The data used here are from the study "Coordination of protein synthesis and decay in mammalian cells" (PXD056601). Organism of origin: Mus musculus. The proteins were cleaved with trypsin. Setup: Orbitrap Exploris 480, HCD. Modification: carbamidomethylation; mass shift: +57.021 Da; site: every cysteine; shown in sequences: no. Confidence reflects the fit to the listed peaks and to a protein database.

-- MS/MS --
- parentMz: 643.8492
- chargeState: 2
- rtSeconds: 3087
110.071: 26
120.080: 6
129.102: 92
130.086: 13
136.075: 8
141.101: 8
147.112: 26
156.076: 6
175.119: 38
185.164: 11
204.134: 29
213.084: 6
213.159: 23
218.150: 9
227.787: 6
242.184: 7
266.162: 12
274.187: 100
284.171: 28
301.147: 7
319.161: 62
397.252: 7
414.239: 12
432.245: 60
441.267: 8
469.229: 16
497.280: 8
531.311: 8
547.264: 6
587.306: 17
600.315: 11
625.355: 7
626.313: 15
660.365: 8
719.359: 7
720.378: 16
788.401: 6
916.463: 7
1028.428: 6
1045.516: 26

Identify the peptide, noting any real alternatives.
#1 LKEQQLEEAAK [secure, 99%]

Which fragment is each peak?
129.10 y1-H2O | 130.09 y1-NH3 | 147.11 y1 | 218.15 y2 | 242.18 b2 | 547.26 y5 | 587.31 y10++ | 660.37 y6 | 788.40 y7 | 916.46 y8 | 1045.52 y9